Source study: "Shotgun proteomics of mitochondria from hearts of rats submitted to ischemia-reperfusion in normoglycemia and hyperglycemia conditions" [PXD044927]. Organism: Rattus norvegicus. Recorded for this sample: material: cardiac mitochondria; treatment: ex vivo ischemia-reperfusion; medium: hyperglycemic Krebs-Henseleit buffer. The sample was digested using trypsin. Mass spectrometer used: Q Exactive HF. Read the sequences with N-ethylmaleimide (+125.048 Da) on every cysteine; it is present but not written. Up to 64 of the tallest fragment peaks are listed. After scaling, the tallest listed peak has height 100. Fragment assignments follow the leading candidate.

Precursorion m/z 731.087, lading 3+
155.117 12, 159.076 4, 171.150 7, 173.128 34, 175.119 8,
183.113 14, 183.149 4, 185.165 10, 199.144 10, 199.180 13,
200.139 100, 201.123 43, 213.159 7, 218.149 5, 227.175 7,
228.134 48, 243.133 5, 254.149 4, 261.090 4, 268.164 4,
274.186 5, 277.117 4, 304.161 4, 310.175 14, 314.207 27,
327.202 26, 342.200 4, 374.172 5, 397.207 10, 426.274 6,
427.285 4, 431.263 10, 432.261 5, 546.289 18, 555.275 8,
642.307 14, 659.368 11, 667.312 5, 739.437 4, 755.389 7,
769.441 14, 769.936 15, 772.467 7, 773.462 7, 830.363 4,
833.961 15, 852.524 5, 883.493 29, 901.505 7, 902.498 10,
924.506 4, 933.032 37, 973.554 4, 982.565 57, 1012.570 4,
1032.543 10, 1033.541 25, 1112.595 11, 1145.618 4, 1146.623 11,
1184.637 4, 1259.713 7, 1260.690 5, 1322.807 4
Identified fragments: 310.175: y(2) +YK, 397.207: y(3) +S, 555.275: y(5) +GT, 642.307: y(6) +S, 755.389: y(7) +L, 1112.595: y(10) +PFL, 769.441: y(14)++, 833.961: y(15)++ +E, 883.493: y(16)++ +V, 933.032: y(17)++ +V, 982.565: y(18)++ +V, 228.134: b(2) +NI, 327.202: b(3) +V, 426.274: b(4) +V, 924.506: y(17)-NH3++, 973.554: y(18)-H2O++, 200.139: a(2), 159.076: GT internal, 171.150: VV-CO internal, 173.128: LS-CO internal, 183.113: LS-H2O internal, 185.165: IV-CO internal, 199.144: VV internal, 199.180: LL-CO internal, 201.123: LS internal, 213.159: IV internal, 227.175: LL internal, 314.207: LLS internal, 769.936: y(14)++ M+1
Candidate: NIVVVEGVRIPFLLSGTSYK
Estimated probability: 99%
Molecular formula: C102H167N25O28
Bonds covered: 11 of 19
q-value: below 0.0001
Residues whose order the peaks leave open: N1-I2, G7-I10, P11-L13, G16-T17, Y19-K20